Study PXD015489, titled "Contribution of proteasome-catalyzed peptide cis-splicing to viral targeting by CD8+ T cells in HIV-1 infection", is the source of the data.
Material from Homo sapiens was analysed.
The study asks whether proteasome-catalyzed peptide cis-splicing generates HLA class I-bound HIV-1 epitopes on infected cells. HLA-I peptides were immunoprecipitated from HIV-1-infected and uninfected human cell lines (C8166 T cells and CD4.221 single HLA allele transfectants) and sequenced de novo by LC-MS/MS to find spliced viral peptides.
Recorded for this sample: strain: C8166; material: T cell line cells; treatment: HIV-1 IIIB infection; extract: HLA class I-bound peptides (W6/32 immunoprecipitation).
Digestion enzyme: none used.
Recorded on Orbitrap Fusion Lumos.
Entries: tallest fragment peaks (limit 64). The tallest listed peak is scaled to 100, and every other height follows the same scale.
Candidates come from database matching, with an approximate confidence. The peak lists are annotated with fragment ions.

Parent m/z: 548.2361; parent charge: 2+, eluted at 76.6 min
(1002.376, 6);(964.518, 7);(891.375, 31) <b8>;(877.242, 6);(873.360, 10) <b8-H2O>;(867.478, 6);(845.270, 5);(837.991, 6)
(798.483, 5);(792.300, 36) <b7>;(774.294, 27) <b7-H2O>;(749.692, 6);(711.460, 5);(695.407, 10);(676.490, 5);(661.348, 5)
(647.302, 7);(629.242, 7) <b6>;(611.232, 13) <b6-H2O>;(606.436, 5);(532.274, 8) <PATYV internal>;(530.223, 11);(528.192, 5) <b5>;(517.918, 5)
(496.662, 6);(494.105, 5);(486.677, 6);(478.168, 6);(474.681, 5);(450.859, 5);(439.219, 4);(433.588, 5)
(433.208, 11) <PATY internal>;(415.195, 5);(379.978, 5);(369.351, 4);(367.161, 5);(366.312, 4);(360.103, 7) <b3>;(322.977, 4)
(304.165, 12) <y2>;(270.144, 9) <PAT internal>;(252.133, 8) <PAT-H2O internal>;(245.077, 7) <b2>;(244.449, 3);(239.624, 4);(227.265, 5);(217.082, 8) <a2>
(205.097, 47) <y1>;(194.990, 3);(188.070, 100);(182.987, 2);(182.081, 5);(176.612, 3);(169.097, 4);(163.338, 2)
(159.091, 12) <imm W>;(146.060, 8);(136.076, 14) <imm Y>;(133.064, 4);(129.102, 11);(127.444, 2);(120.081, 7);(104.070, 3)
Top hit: DEDPATYVW (secure, 99%)
Elemental formula: C50H66N10O18
Theoretical neutral mass: 1094.4557 Da
Precursor error: +1.8 ppm
Bonds covered: 6 of 8
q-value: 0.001
Source protein: Hyaluronan synthase 1 (HAS1, Q92839)
Position in protein: 154-162
Measured neutral mass: 1094.458 Da
Residues whose order the peaks leave open: D1-E2, P4-A5